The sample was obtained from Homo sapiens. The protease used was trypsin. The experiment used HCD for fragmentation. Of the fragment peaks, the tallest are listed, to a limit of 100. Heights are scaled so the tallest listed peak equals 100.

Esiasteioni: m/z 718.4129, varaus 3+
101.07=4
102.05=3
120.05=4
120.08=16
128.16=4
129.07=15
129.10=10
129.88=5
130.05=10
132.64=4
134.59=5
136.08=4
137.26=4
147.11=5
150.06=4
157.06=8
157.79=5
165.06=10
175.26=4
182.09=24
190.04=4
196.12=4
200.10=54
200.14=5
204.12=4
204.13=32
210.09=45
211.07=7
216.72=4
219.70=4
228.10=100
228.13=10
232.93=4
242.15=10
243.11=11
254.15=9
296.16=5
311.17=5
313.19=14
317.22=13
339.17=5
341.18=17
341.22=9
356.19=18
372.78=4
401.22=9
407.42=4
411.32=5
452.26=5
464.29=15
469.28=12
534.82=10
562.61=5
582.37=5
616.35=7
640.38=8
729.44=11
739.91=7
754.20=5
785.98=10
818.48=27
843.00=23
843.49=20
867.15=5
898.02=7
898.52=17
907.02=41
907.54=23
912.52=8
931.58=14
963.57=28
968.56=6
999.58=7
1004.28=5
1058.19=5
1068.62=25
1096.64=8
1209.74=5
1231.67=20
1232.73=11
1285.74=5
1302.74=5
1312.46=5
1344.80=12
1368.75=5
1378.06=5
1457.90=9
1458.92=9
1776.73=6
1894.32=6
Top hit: [+42.0106]-NALQNIILYHLTPGVFIGK
Posterior probability: 0.90
Molecular formula: C102H161N25O26
Monoisotopic mass: 2152.2045 Da
Explained intensity: 67%
Backbone bonds with an ion: 14 of 18
Precursor neutral mass: 2152.217 Da
Annotated peaks:
- 228.10: b_2
- 200.10: a_2
- 210.09: b_2-H2O
- 907.02: y_16²⁺
- 204.13: y_2
- 963.57: y_17²⁺
- 818.48: y_8
- 1068.62: y_10
- 843.00: y_15²⁺
- 1231.67: y_11
- 356.19: int(LQN)
- 898.52: y_16-NH3²⁺
- 341.18: b_3
- 120.08: imm(F)
- 464.29: y_4
- 129.07: a_1
- 931.58: y_9
- 313.19: a_3
- 317.22: y_3
- 469.28: int(LQNI)
- 729.44: y_13²⁺
- 243.11: int(QN)
- 129.10: y_1-H2O
- 228.13: int(NI)
- 785.98: y_14²⁺
- 242.15: int(LQ)
- 534.82: y_10²⁺
- 254.15: int(PGV)
- 401.22: int(PGVF)
- 341.22: int(NII)
- 157.06: b_1
- 616.35: y_11²⁺
- 898.02: y_16-H2O²⁺
- 211.07: b_2-NH3
- 200.14: int(NI-CO)
- 147.11: y_1
- 136.08: imm(Y)
- 101.07: imm(Q)